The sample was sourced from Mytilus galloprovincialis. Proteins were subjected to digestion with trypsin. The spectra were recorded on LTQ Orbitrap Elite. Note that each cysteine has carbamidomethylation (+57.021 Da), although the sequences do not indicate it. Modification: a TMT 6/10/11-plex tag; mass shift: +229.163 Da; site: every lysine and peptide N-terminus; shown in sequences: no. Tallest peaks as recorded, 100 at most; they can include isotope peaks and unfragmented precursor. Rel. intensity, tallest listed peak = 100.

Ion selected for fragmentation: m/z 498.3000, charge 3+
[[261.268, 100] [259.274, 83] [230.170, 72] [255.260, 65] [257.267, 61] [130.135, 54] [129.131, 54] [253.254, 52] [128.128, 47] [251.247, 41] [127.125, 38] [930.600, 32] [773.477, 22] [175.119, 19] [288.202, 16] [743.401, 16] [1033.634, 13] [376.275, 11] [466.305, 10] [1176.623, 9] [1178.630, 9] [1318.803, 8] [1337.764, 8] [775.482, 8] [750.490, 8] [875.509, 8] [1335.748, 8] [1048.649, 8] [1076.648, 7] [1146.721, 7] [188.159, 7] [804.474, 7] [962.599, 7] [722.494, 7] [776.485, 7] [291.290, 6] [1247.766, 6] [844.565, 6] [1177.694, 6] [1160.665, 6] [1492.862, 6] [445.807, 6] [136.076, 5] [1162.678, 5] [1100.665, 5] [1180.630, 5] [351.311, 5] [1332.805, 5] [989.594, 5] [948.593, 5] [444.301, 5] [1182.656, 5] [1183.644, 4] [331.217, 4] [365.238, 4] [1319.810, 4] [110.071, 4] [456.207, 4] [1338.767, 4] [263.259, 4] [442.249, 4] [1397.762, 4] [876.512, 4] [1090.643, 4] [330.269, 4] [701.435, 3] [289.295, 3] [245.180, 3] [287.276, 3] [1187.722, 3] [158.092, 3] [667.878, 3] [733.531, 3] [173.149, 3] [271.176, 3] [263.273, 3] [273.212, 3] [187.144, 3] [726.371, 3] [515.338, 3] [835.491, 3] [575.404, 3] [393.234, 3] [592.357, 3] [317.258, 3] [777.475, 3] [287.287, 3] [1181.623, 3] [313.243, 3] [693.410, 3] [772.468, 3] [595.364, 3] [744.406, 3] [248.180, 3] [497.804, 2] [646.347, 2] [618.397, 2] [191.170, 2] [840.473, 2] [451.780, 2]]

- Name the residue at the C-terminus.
  Arginine, symbol R.

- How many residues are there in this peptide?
  Its length is 8 residues.

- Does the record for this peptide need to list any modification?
  Nope.

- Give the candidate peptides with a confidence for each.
  - YKPTQEIR (prob. 0.99)

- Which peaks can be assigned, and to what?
  127.125	reporter ion
128.128	reporter ion
129.131	reporter ion
130.135	reporter ion
136.076	immonium Y
158.092	y1-NH3
175.119	y1
230.170	intact tag
271.176	y2-NH3
288.202	y2
365.238	a1
393.234	b1
646.347	y5
722.494	a2
726.371	y6-NH3
743.401	y6
744.406	y6 iso1
750.490	b2
948.593	b4
1048.649	a5
1076.648	b5
1100.665	y7